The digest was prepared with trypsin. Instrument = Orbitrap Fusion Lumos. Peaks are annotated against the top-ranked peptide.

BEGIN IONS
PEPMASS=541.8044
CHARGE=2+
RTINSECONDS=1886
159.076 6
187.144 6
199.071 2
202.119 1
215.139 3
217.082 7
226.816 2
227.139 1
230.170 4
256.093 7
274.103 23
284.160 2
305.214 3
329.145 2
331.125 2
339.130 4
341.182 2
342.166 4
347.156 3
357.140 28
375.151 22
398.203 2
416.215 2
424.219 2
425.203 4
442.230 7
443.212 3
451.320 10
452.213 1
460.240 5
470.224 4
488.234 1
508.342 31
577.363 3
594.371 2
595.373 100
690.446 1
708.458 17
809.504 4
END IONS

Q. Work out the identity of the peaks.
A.
m/z 451.320: y1
m/z 508.342: y2
m/z 595.373: y3
m/z 708.458: y4
m/z 809.504: y5
m/z 159.076: b2
m/z 274.103: b3
m/z 375.151: b4
m/z 488.234: b5
m/z 577.363: y3-H2O
m/z 690.446: y4-H2O
m/z 256.093: b3-H2O
m/z 357.140: b4-H2O
m/z 470.224: b5-H2O
m/z 347.156: a4
m/z 460.240: a5
m/z 187.144: int(TI-CO)
m/z 199.071: int(DT-H2O)
m/z 215.139: int(TI)
m/z 217.082: int(DT)
m/z 305.214: whole tag

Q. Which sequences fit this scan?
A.
- TGDTISGK[+304.2071] (prob. 0.99)